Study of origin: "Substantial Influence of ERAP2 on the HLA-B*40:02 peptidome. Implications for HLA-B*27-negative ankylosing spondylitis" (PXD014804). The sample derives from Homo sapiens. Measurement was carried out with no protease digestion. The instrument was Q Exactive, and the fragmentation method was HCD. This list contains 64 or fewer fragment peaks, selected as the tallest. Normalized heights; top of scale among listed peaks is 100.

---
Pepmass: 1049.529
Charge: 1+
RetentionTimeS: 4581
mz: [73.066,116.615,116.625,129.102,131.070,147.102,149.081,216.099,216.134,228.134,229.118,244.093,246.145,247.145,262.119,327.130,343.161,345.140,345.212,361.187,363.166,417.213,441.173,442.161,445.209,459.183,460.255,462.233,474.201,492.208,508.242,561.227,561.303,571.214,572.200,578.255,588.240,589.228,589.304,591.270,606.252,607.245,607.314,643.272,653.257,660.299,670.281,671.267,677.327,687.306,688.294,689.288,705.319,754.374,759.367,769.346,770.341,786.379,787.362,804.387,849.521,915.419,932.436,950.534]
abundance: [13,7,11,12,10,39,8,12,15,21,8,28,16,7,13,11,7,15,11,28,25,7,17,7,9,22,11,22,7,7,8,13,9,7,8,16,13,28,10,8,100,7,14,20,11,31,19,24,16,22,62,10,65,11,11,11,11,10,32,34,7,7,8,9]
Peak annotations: y2 +QV = 246.15, y3 +V = 345.21, b2 +NE = 244.09, b3 +T = 345.14, b4 +N = 459.18, b5 +F = 606.25, b6 +V = 705.32, b7 +V = 804.39, y2-H2O = 228.13, b4-H2O = 441.17, b4-NH3 = 442.16, b5-H2O = 588.24, b5-NH3 = 589.23, b6-H2O = 687.31, b6-NH3 = 688.29, b7-H2O = 786.38, b7-NH3 = 787.36, b8-NH3 = 915.42, a2 = 216.10, a5 = 578.26, a6 = 677.33, int FV = 247.15, int NF = 262.12, int NFV = 361.19, int TNF = 363.17, int NFVV = 460.26, int TNFV = 462.23, int ETNF = 492.21
Hits: {"NETNFVVQV": "99%"}
Bond coverage: 6 of 8
Source protein: Putative lipid scramblase CLPTM1 (CLPTM1, O96005)
Order taken from the database: N1-E2, Q8-V9